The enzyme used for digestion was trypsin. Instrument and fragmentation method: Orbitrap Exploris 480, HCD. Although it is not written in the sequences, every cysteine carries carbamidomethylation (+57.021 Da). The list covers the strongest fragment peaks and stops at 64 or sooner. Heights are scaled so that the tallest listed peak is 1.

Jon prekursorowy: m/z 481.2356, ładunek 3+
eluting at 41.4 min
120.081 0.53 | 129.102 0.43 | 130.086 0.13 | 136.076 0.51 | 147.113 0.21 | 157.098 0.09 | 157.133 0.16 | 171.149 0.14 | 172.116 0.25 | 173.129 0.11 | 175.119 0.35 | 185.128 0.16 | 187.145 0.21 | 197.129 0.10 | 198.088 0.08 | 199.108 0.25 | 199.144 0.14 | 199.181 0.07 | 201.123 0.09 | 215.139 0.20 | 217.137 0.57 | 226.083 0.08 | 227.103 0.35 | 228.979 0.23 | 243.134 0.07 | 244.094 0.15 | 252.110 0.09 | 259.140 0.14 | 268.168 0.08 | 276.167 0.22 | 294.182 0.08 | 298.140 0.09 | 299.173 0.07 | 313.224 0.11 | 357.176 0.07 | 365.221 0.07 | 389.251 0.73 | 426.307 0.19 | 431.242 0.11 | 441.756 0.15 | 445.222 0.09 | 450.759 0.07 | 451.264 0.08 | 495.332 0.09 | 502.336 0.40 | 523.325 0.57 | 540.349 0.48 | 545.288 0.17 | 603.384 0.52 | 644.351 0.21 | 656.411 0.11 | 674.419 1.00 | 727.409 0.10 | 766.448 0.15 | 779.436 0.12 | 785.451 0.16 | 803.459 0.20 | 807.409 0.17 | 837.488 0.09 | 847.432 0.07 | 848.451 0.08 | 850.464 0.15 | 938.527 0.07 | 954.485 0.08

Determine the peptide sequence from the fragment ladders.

The neutral mass is 1440.685 Da for the 3+ precursor at m/z 481.2356.

y series, C-terminal residue first, counted from water plus a proton (19.018):
y1 147.113: +128.095 = K
y2 294.182: +147.069 = F
y3 431.242: +137.060 = H
y4 545.288: +114.046 = N
y5 644.351: +99.063 = V
y6 807.409: +163.058 = Y
y7 954.485: +147.076 = F
From the final y ion to the whole peptide (MH+): 487.21 = a gap of unknown composition

What the steps support is <487.21>FYVNHFK; they leave the rest open.

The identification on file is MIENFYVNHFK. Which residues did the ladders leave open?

- MIEN: calculated 487.210, observed 487.21
The peptide's calculated mass is 1440.686 Da.

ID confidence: 99%
Fragment matches:
* 120.081 = F immonium
* 129.102 = y1-H2O
* 130.086 = y1-NH3
* 136.076 = Y immonium
* 147.113 = y1
* 217.137 = a2
* 294.182 = y2
* 357.176 = internal-IEN
* 431.242 = y3
* 545.288 = y4
* 644.351 = y5
* 807.409 = y6
* 954.485 = y7